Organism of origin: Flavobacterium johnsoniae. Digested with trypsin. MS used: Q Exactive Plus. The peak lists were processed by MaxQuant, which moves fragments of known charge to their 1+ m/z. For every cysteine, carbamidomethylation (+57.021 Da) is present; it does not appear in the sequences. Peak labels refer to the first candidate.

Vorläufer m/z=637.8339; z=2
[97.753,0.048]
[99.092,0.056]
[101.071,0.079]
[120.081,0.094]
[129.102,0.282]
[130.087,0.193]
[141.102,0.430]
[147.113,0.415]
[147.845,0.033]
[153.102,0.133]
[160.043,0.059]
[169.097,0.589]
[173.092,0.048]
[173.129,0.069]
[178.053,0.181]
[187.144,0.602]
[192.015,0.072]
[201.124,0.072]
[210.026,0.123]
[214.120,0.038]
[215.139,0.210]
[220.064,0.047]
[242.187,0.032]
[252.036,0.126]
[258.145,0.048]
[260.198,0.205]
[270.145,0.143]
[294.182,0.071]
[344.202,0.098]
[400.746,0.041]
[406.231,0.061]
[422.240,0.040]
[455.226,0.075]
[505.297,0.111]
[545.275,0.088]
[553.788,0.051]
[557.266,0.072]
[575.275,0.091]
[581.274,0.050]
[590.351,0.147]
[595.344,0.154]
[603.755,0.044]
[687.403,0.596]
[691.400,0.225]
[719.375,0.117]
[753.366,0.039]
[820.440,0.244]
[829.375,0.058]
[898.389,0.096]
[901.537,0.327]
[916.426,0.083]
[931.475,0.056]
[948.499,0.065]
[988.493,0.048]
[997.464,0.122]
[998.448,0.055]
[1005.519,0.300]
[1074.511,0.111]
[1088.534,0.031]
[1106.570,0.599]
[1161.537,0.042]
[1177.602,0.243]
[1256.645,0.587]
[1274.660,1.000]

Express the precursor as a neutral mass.
Subtract 1.00728 from the m/z and multiply the result by 2: 1273.653 Da.

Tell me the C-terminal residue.
K = lysine.

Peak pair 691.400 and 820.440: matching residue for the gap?
The interval measures 129.040 and matches glutamate (E), residue mass 129.043.

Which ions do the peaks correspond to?
y(1) +K (147.113), y(2) +I (260.198), y(6) (590.351), y(7) +T (691.400), y(8) +E (820.440), y(9) +Q (948.499), y(10) +G (1005.519), y(11) +T (1106.570), y(11)^2+ (553.788), y(12) +A (1177.602), b(2) +PA (169.097), b(3) +T (270.145), b(5) +GQ (455.226), b(9) (829.375), y(1)-18 (129.102), y(1)-17 (130.087), y(2)-18 (242.187), y(9)-17 (931.475), y(10)-17 (988.493), y(11)-17^2+ (545.275), b(10)-18 (898.389), b(11)-18 (997.464), b(11)-17 (998.448), a(2) (141.102), prec (1274.660), int AT (173.092), imm Q (101.071)

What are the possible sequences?
PATGQETGSSVIK
Confidence: 99%